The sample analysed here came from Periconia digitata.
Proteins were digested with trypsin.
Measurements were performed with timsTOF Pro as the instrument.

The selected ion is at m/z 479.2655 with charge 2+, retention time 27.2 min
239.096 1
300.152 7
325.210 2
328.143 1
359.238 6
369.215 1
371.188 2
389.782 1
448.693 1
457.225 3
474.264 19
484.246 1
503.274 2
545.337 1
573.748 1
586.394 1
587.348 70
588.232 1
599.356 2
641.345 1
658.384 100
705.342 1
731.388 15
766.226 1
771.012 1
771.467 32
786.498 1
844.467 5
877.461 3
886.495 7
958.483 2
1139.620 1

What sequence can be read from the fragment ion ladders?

Precursor m/z = 479.2655, charge = 2+, neutral mass = 956.516 Da.

y series | from C-terminus | start H2O + H+ (19.018):
y? 359.238: +340.220 = a gap of unknown composition
y? 474.264: +115.026 = D
y? 587.348: +113.084 = L/I
y? 658.384: +71.036 = A
y? 771.467: +113.083 = L/I
y? 886.495: +115.028 = D
Going from the last y ion to the whole peptide (MH+): 71.03 = A

Start at 1.007 (a proton) and follow the b series from the N-terminus:
b? 300.152: +299.145 = a gap that may be L/I + W (this step gives no order)
b? 371.188: +71.036 = A

Reading, N- to C-terminus: ADLALD[340.220 Da] (unresolved stretches are given as masses). Any L could be I.

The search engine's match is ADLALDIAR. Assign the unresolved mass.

340.220 Da is IAR, whose residues add up to 340.222.
Calculated mass 956.529 Da; observed 956.516 Da.

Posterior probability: 0.99
Identified fragments: b3 300.152, y3 359.238, b4 371.188, y4 474.264, y5 587.348, y6 658.384, y7 771.467, y8 886.495